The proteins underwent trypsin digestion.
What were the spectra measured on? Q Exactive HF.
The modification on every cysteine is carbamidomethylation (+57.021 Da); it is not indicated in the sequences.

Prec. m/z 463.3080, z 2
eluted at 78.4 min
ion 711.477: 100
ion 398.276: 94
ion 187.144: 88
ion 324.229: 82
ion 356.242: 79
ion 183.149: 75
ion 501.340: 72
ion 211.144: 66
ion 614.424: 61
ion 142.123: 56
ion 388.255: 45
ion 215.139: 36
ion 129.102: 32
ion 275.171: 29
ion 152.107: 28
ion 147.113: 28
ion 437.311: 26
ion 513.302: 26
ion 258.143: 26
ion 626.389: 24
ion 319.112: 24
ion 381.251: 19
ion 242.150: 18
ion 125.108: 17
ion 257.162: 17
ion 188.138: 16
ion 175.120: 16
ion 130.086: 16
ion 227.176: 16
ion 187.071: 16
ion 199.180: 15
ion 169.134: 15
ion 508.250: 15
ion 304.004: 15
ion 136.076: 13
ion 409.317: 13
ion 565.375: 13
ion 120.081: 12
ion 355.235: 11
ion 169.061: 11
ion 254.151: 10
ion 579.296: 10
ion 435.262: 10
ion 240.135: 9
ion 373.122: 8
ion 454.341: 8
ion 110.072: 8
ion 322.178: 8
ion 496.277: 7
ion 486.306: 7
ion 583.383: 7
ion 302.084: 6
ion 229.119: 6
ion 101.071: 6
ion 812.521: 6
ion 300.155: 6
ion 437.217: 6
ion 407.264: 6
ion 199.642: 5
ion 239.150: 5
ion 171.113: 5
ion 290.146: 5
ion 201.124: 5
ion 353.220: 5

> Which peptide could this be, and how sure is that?
LTPLLLQK
Conf.: confident

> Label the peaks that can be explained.
Imm-Q 101.071
y1-H2O 129.102
y1-NH3 130.086
y1 147.113
a2 187.144
b2 215.139
y2-H2O 257.162
y2-NH3 258.143
y2 275.171
internal-PLL 324.229
internal-LLQ 355.235
y6^2 356.242
y3 388.255
b4-H2O 407.264
internal-PLLL 437.311
y4 501.340
internal-PLLLQ 565.375
y5 614.424
y6 711.477
y7 812.521

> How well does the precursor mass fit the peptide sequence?
The m/z should be 463.3077 in theory, so the error is +0.7 ppm.